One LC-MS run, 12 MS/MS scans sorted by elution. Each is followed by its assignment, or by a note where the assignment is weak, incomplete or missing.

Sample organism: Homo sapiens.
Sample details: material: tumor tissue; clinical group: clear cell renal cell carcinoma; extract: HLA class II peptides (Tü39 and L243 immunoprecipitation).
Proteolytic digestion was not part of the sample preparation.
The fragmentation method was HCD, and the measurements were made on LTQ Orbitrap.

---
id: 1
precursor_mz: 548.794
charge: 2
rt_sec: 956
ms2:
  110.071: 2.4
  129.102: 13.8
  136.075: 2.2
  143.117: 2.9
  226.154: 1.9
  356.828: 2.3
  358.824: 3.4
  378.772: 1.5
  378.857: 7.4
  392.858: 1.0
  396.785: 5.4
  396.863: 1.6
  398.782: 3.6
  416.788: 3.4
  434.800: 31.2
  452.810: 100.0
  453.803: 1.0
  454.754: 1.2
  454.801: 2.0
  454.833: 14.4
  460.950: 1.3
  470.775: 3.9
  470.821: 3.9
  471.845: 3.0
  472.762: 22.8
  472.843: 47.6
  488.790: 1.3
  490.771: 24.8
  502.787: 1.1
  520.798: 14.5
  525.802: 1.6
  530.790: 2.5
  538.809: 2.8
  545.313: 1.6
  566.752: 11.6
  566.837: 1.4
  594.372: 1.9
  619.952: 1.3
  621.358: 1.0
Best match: unidentified

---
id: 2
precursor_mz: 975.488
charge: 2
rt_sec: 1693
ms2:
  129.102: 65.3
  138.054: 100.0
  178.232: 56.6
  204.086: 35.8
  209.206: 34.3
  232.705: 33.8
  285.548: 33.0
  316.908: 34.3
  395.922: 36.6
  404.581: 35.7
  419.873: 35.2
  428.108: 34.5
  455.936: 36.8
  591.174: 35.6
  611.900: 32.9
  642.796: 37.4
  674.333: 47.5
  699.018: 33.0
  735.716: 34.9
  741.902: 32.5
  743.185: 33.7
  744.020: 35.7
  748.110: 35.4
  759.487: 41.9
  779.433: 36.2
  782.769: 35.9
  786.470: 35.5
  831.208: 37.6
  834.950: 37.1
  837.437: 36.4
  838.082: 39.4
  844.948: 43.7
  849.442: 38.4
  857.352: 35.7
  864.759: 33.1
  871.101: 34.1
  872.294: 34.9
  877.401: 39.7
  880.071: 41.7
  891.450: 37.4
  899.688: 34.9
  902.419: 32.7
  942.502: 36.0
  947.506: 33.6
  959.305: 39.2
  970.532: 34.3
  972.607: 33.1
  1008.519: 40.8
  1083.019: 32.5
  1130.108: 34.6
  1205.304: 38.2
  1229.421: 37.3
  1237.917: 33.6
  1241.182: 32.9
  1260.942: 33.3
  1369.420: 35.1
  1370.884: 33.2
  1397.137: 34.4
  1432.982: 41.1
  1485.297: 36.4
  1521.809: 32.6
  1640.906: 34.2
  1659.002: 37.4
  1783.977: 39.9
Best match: unidentified

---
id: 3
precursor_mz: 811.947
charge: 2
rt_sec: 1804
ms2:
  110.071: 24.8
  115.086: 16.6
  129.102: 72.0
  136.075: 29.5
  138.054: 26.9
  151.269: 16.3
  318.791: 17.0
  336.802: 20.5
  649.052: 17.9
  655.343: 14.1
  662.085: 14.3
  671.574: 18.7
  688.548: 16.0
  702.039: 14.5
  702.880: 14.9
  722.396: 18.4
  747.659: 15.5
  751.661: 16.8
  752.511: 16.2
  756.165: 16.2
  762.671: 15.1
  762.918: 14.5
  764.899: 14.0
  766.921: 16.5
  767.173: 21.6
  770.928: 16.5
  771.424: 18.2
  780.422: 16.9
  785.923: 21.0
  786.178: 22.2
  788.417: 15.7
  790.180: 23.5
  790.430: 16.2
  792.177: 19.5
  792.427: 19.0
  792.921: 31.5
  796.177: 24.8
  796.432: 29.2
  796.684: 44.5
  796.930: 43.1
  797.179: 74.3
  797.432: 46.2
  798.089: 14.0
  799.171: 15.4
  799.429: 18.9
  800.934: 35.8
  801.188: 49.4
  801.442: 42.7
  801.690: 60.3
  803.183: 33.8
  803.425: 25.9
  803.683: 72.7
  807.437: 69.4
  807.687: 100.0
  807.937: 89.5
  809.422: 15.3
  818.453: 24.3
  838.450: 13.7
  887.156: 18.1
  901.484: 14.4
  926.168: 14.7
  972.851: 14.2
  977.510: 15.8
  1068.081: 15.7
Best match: no peptide assigned

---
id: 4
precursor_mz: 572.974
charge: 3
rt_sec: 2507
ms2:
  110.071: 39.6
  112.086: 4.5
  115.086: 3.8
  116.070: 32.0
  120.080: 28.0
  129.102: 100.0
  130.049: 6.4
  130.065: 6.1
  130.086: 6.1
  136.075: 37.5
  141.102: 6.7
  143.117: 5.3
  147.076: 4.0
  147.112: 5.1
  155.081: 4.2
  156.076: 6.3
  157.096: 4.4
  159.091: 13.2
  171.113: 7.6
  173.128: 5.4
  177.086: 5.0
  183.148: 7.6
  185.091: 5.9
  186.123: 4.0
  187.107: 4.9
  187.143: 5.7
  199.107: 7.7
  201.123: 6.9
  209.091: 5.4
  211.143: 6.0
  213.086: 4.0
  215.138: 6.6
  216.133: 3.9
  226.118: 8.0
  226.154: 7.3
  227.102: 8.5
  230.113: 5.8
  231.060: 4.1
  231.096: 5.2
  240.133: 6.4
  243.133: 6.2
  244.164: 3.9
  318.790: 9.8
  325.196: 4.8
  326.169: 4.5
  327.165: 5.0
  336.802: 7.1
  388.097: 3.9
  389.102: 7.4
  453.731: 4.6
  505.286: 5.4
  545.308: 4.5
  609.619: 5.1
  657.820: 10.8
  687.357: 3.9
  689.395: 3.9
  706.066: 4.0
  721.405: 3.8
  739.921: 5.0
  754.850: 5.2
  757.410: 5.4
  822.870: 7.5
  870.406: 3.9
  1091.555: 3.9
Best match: unknown

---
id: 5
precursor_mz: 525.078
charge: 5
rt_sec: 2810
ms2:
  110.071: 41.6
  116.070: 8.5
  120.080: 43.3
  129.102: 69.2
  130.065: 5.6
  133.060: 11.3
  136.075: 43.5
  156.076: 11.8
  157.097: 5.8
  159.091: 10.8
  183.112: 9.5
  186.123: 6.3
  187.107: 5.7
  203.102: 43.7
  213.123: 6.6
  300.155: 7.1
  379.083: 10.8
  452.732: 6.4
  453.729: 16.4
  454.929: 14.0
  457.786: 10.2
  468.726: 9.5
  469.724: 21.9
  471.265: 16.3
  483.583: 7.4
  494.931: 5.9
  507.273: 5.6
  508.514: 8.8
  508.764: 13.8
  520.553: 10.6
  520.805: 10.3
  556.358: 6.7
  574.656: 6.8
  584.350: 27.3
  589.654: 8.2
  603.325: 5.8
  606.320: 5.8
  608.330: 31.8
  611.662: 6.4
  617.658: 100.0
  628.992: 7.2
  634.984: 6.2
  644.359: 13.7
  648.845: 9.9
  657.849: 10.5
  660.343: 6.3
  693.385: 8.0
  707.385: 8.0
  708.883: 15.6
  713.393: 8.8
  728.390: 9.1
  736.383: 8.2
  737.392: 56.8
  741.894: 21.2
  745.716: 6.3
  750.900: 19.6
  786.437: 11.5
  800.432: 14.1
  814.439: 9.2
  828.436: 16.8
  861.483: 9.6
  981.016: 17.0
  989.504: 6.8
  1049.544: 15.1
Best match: MNREPKRTLTSVSVFVDHHLAPS
Assignment confidence: good, 90%
Close rivals: none
Intensity explained: 25%; Residues the ladder does not order: M1-T8, L9-S11, F15-D17, L20-A21, P22-S23
Peak assignments: 203.102 = y2; 507.273 = b8++; 657.849 = b11++; 707.385 = b12++; 750.900 = b13++; 800.432 = b14++; 981.016 = b17++; 1049.544 = b18++; 745.716 = b19+++; 648.845 = b11-H2O++; 741.894 = b13-H2O++; 110.071 = imm. H; 120.080 = imm. F

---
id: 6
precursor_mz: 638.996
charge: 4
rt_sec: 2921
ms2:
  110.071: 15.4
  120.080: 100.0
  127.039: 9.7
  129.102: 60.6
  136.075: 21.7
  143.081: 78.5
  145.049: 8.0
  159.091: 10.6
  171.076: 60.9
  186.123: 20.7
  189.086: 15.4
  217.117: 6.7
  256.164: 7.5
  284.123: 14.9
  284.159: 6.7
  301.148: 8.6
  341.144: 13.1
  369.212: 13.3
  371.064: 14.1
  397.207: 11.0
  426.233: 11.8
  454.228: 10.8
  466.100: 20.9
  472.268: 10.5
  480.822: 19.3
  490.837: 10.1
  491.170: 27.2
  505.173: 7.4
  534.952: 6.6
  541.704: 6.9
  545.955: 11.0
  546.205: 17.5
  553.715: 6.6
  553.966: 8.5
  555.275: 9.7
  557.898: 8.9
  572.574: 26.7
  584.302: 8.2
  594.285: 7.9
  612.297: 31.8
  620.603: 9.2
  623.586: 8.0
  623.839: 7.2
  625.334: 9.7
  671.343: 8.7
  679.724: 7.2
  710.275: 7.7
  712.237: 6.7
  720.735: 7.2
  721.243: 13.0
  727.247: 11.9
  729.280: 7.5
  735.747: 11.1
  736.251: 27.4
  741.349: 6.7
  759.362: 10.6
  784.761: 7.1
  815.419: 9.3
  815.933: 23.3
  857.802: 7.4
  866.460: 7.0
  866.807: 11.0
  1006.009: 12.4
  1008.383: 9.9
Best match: no peptide assigned

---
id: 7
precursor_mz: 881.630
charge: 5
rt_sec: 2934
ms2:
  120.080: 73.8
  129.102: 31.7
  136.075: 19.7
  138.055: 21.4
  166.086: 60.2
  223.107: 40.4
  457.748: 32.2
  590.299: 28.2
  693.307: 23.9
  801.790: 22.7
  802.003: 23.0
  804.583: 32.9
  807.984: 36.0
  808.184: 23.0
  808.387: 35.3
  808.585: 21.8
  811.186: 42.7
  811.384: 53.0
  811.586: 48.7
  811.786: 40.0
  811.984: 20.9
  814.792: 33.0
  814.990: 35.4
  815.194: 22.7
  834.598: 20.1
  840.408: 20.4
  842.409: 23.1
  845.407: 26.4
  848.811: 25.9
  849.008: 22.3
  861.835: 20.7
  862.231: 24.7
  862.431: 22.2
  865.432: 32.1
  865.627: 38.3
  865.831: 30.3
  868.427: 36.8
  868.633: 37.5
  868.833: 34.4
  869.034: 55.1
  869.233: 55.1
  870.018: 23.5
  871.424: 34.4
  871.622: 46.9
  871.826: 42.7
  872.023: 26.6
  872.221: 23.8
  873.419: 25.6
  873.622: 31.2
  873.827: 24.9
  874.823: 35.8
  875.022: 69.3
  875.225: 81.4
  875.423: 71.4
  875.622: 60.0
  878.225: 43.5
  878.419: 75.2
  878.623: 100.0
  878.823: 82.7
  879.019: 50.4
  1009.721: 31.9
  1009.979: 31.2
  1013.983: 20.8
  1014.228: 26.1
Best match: none found

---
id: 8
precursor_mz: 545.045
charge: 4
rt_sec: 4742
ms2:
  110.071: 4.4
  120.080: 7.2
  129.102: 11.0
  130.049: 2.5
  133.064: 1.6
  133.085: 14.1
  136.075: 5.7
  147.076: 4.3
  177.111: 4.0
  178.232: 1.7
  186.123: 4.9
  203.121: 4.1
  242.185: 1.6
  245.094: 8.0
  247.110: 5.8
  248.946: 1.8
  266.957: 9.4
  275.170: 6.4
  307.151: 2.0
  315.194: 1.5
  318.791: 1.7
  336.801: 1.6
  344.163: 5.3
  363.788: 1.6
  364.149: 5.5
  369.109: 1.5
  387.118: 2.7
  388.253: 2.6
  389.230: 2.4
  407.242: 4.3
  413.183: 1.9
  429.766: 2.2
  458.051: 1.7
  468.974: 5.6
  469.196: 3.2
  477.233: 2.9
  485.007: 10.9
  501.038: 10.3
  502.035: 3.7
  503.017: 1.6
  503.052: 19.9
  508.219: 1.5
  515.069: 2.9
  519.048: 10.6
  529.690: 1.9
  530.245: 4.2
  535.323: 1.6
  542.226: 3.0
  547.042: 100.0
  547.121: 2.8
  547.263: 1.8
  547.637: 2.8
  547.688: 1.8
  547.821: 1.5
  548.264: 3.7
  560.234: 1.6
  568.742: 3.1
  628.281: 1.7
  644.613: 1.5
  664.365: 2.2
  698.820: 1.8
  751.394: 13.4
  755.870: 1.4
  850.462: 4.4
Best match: KDVLLVAQGEM[Oxidation]ALEEFLKQ
Assignment confidence: fair, 80%
Close rivals: none
Peak assignments: 147.076 = y1; 275.170 = y2; 388.253 = y3; 535.323 = y4; 664.365 = y5; 130.049 = y1-NH3; 120.080 = imm. F

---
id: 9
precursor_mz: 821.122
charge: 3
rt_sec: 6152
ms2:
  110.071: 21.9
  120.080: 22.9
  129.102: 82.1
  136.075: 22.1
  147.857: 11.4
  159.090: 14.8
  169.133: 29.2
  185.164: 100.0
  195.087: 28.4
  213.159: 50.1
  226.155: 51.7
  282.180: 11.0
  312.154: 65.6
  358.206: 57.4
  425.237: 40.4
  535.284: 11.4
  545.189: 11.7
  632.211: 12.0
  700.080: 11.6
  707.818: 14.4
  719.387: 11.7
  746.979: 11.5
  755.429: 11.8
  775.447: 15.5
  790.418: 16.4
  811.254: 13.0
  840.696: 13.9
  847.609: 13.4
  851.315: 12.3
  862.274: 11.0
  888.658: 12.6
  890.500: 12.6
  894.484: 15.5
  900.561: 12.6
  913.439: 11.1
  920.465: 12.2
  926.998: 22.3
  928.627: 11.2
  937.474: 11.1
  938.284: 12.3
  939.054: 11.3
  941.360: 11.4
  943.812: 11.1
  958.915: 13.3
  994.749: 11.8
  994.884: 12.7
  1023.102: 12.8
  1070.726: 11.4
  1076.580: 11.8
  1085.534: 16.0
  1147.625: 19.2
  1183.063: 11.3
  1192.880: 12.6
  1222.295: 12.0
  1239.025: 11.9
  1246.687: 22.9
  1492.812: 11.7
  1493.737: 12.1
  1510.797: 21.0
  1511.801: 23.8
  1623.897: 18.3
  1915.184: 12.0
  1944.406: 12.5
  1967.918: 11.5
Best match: IVSNPVDILTYVAWKISGFPKN
Assignment confidence: good, 90%
Close rivals: none
Intensity explained: 40%; Species: Homo sapiens; Residues the ladder does not order: I1-V2, S3-I8, T10-Y11, K15-F19, P20-N22
Peak assignments: 358.206 = y3; 890.500 = y8; 1076.580 = y9; 1147.625 = y10; 1246.687 = y11; 1510.797 = y13; 1623.897 = y14; 213.159 = b2; 282.180 = b3-H2O; 185.164 = a2; 312.154 = internal-PVD; 425.237 = internal-PVDI; 120.080 = imm. F; 136.075 = imm. Y; 159.090 = imm. W; 1511.801 = y13 isotope

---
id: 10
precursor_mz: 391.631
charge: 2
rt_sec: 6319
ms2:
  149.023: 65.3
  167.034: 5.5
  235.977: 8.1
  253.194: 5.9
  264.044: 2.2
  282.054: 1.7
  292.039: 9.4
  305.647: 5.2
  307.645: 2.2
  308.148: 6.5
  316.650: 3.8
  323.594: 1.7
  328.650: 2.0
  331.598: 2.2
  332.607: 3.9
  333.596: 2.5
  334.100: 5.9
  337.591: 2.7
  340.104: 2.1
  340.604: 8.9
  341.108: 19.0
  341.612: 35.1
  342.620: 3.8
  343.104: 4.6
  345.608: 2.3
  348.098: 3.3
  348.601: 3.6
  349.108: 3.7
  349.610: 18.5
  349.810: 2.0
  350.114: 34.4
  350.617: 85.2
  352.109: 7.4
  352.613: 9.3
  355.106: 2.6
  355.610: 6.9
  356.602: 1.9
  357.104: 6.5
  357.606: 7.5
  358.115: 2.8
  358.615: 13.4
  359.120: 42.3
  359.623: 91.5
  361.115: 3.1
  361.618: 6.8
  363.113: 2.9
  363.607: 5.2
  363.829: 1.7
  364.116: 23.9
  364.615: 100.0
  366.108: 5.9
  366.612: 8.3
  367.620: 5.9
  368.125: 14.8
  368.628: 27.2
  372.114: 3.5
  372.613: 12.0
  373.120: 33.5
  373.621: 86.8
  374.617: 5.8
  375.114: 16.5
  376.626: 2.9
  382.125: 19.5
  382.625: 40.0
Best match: unidentified

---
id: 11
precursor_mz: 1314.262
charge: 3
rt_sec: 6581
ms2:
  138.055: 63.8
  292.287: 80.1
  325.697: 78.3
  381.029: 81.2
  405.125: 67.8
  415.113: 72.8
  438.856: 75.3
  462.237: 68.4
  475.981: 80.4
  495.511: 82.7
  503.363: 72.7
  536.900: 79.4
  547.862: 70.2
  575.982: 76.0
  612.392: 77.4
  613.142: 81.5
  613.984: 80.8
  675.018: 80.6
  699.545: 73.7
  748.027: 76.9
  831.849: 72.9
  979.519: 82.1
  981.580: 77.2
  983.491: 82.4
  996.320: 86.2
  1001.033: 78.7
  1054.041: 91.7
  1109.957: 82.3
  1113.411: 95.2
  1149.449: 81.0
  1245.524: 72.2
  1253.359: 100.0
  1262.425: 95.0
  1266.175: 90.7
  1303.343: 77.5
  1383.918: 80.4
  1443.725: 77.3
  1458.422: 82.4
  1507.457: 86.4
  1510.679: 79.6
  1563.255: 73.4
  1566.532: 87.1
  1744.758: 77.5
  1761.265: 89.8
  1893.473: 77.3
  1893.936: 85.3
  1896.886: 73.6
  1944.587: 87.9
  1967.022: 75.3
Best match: no reliable match

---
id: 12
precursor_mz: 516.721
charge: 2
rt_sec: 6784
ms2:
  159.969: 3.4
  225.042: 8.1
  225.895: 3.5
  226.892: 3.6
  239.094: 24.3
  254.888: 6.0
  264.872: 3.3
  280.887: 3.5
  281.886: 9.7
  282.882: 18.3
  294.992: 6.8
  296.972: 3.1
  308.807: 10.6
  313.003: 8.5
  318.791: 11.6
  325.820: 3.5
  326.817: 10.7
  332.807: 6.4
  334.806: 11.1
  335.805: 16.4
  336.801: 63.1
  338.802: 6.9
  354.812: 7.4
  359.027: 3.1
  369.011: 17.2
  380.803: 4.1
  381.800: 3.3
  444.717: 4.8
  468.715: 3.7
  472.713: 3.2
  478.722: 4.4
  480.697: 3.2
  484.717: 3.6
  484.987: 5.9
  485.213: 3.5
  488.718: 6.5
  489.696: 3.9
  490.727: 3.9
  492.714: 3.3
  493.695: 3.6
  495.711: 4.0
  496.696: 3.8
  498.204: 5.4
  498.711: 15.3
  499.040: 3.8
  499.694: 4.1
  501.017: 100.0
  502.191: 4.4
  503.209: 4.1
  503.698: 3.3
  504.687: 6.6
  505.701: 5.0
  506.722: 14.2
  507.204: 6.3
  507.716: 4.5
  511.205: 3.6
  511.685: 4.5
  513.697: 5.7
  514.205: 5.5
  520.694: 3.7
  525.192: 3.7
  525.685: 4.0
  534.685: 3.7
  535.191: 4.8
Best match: no reliable match